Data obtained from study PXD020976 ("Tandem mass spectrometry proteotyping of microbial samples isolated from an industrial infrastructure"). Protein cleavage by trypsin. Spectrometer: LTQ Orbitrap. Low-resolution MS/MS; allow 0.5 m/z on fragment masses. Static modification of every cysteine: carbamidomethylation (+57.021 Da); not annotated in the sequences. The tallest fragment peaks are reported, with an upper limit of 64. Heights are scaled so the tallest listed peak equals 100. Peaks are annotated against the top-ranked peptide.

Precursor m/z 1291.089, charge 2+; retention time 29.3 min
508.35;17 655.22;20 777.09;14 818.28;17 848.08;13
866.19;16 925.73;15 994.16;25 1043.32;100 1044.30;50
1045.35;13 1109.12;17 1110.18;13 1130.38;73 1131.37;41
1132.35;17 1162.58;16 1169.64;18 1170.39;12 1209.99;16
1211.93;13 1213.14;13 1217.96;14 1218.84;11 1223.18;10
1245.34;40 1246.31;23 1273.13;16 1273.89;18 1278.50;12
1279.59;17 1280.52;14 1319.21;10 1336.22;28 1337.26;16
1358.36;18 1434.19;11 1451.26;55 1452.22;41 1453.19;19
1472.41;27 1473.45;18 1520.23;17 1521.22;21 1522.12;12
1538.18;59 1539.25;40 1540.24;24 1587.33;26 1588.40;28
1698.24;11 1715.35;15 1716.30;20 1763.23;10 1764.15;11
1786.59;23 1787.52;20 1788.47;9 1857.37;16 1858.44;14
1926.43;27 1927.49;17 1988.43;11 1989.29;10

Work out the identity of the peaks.
655.22 y5, 818.28 y6, 1043.32 y8, 1130.38 y9, 1245.34 y10, 1358.36 y11, 1472.41 y12, 1587.33 y13, 1715.35 y14, 1786.59 y15, 1857.37 y16, 1988.43 y17, 1162.58 y20^2, 1211.93 y21^2, 866.19 b9, 994.16 b10, 1109.12 b11, 1223.18 b12, 1336.22 b13, 1451.26 b14, 1538.18 b15, 1926.43 b18, 777.09 b8-H2O, 848.08 b9-H2O, 1319.21 b13-NH3, 1434.19 b14-NH3, 1520.23 b15-H2O, 1521.22 b15-NH3, 1044.30 y8+i, 1110.18 b11+i, 1131.37 y9+i, 1246.31 y10+i, 1337.26 b13+i, 1452.22 b14+i, 1473.45 y12+i, 1522.12 b15-NH3+i, 1539.25 b15+i, 1588.40 y13+i, 1787.52 y15+i, 1858.44 y16+i, 1927.49 b18+i, 1989.29 y17+i

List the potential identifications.
#1 SAVGFMMAAQDNLDSPQYFDFVK (confident)

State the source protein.
Extracellular solute-binding protein (GJQ57_21550, A0A7X2LDF1, Ralstonia pickettii), residues 196 to 218 (shared; other genes: 1).

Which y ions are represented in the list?
y5, y6, y8, y9, y10, y11, y12, y13, y14, y15, y16, y17, y20 and y21.

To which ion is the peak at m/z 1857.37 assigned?
The peak at m/z 1857.37 is the ion y16, which here means the last 16 residues (AAQDNLDSPQYFDFVK), charge 1+.